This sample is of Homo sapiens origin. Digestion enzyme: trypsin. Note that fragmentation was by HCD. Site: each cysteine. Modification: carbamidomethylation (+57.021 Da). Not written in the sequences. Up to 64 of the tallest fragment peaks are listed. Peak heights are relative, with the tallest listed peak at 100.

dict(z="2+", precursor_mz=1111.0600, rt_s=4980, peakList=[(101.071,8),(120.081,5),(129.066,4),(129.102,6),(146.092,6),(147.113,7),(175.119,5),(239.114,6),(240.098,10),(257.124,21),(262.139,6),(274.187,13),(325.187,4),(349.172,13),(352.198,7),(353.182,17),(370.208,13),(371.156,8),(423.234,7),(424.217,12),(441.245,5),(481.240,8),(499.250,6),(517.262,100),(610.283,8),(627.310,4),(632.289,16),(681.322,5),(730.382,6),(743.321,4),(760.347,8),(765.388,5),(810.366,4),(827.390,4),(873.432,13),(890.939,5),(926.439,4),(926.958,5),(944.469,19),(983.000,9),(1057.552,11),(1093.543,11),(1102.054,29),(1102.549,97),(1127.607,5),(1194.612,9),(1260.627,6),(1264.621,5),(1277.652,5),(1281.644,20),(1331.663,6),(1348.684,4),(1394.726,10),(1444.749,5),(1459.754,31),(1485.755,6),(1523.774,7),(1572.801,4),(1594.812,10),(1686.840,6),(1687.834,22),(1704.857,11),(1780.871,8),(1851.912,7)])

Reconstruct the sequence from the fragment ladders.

The precursor at m/z 1111.0600, charge 2+, has a neutral mass of 2220.105 Da.

y ions in order from the C-terminus, measured from water plus a proton (19.018):
y1 147.113: +128.095 = K
y2 262.139: +115.026 = D
y3 349.172: +87.033 = S
y5 517.262: +168.090 = maybe A + P; order not shown
y6 632.289: +115.027 = D
y7 760.347: +128.058 = Q
y8 873.432: +113.085 = L/I
y9 944.469: +71.037 = A
y10 1057.552: +113.083 = L/I
y11 1194.612: +137.060 = H
y12 1281.644: +87.032 = S
y13 1394.726: +113.082 = L/I
y14 1523.774: +129.048 = E
y15 1594.812: +71.038 = A
y17 1780.871: +186.059 = maybe A + D, or E + G; order not shown
y18 1851.912: +71.041 = A
Between the last y ion and the whole peptide (MH+): 369.20 = residues left unassigned

b series read N-terminus first; origin at a proton (1.007):
b2 257.124: +256.117 = a mass that would fit Q + Q
b3 370.208: +113.084 = L/I
b4 441.245: +71.037 = A
b ion 627.310: +186.065 = maybe W, or A + D, or E + G; order not shown
b ion 827.390: +200.080 = maybe A + E; order not shown
b ion 1277.652: +450.262 = residues left unassigned
b ion 1348.684: +71.032 = A
b ion 1704.857: +356.173 = residues left unassigned

Sequence with mass gaps: [gap 256.117]LA[gap 186.065]AELSHLALQD[gap 168.090]SDK. L stands for leucine or isoleucine, which have the same mass.

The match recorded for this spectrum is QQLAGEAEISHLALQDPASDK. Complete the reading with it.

QQ accounts for the 256.117 gap (calc. 256.117).
GE accounts for the 186.065 gap (calc. 186.064).
PA accounts for the 168.090 gap (calc. 168.090).
Peptide mass: 2220.102 Da (calculated).

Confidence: 99%
Annotated peaks: 101.071: a1 | 129.066: int AG | 129.102: y1-H2O | 147.113: y1 | 239.114: b2-H2O | 240.098: b2-NH3 | 257.124: b2 | 262.139: y2 | 349.172: y3 | 352.198: b3-H2O | 353.182: b3-NH3 | 370.208: b3 | 371.156: int DPAS | 423.234: b4-H2O | 424.217: b4-NH3 | 441.245: b4 | 481.240: b5-NH3 | 499.250: y5-H2O | 517.262: y5 | 610.283: b6-NH3 | 627.310: b6 | 632.289: y6 | 681.322: b7-NH3 | 743.321: y7-NH3 | 760.347: y7 | 810.366: b8-NH3 | 827.390: b8 | 873.432: y8 | 890.939: y17^2+ | 944.469: y9 | 983.000: y19^2+ | 1057.552: y10 | 1102.054: parent-H2O^2+ | 1102.549: parent-NH3^2+ | 1194.612: y11 | 1260.627: b12-NH3 | 1264.621: y12-NH3 | 1277.652: b12 | 1281.644: y12 | 1331.663: b13-NH3 | 1348.684: b13 | 1394.726: y13 | 1444.749: b14-NH3 | 1523.774: y14 | 1572.801: b15-NH3 | 1594.812: y15 | 1686.840: b16-H2O | 1687.834: b16-NH3 | 1704.857: b16 | 1780.871: y17 | 1851.912: y18